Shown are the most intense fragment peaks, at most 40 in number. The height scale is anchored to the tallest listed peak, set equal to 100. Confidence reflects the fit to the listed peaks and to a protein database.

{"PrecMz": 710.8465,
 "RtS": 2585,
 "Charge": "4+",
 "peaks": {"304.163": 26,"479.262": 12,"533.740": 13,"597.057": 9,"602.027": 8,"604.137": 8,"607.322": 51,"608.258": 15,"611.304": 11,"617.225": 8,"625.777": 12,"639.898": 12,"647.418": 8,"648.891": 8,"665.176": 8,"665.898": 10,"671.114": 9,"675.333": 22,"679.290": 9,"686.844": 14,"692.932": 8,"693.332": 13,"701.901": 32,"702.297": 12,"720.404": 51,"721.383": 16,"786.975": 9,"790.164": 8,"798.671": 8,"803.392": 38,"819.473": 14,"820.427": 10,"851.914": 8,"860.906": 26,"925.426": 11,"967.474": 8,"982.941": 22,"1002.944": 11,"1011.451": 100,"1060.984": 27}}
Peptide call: HIEVQIVGDEDGQAVALSGRDC(+57.02)STQR (probable)
Formula: C115H190N38O44S
Calculated mass: 2839.3519 Da
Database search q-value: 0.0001
Source protein: Acetyl-CoA carboxylase ACC1 (ACC1, S8FE00)
Location: 573-598
Taxon: Toxoplasma gondii
Precursor neutral mass: 2839.357 Da
Stretches of unproven order: H1-V4, G12-A14, V15-L17, S18-R26
Explained peaks:
  304.163 b5++
  479.262 b4
  533.740 y9++
  607.322 b5
  675.333 y12++
  720.404 b6
  803.392 y15++
  819.473 b7
  860.906 y16++
  925.426 y17++
  982.941 y18++
  1002.944 y19-NH3++
  1011.451 y19++
  1060.984 y20++

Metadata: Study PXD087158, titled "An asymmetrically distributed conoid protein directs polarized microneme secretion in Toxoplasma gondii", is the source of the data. Species: Toxoplasma gondii ME49. The sample: extract: streptavidin enrichment of biotinylated proteins, in-gel tryptic digest. Proteolysis was carried out with trypsin.